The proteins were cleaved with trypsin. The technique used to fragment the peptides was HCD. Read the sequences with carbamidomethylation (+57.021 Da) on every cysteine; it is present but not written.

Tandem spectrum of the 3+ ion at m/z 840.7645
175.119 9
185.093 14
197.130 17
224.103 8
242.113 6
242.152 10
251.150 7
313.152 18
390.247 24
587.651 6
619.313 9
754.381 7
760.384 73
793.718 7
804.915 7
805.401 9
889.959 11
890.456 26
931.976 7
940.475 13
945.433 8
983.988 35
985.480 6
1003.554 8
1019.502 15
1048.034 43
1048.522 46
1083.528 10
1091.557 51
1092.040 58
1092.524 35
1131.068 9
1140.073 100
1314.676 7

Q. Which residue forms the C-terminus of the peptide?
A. It is arginine (R).

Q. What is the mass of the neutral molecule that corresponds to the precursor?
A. It is 2519.272 Da, since (m/z − 1.00728) × 3 gives that value.

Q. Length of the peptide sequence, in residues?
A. Its length is 24 residues.

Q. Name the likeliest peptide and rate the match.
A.
#1 AAVPSGASTGIYEALELRDNDKSR | near certain, 99%

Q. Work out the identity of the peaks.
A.
m/z 175.119: y1
m/z 185.093: PS internal
m/z 197.130: VP internal
m/z 224.103: PSG-H2O internal
m/z 242.113: PSG internal
m/z 242.152: b3
m/z 313.152: PSGA internal
m/z 390.247: y3
m/z 619.313: y5
m/z 760.384: y21 3+
m/z 804.915: y13 2+
m/z 889.959: y15 2+
m/z 890.456: y7
m/z 931.976: y16-NH3 2+
m/z 940.475: y16 2+
m/z 983.988: y17 2+
m/z 1019.502: y18 2+
m/z 1048.034: y19 2+
m/z 1091.557: y20 2+
m/z 1131.068: y21-H2O 2+
m/z 1140.073: y21 2+